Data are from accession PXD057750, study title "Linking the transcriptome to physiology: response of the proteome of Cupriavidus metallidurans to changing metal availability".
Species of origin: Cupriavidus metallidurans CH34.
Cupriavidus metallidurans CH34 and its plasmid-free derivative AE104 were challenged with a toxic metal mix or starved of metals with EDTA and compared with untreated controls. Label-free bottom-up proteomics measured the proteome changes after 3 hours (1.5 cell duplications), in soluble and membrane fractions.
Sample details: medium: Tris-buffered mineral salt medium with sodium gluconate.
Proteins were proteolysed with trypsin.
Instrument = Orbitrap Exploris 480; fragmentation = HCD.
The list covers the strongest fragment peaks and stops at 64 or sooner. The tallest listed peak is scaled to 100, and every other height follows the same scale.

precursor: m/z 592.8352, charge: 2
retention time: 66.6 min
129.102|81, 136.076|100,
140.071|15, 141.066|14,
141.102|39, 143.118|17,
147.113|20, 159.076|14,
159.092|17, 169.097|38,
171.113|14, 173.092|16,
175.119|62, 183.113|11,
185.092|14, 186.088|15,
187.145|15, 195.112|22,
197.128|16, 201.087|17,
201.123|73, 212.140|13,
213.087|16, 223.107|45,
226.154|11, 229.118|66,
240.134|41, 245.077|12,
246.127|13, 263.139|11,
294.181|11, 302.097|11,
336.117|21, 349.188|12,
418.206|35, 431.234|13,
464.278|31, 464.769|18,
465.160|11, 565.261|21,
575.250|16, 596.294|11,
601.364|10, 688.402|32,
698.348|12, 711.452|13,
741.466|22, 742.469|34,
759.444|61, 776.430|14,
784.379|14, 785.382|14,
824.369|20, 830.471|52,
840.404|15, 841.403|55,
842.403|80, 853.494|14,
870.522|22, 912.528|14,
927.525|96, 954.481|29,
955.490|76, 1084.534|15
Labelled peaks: [(141.07, "b2-18"), (159.08, "b2"), (175.12, "y1"), (240.13, "b3-18"), (601.36, "y5"), (688.40, "y6"), (759.44, "y7"), (830.47, "y8"), (927.53, "y9")]
Best candidate: GTVPAASLEAIR
Confidence: 0.99
Other candidates: -
PTMs: none | Molecular formula: C51H89N15O17 | Calculated mass: 1183.6561 Da | Precursor mass error: -0.2 ppm | Share of listed intensity explained: 21% | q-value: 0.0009 | From protein: Alkylhydroperoxidase AhpD core (Rmet_1603, Q1LMZ0) | Position in protein: 129-140 | Taxon: Cupriavidus metallidurans | Precursor neutral mass: 1183.656 Da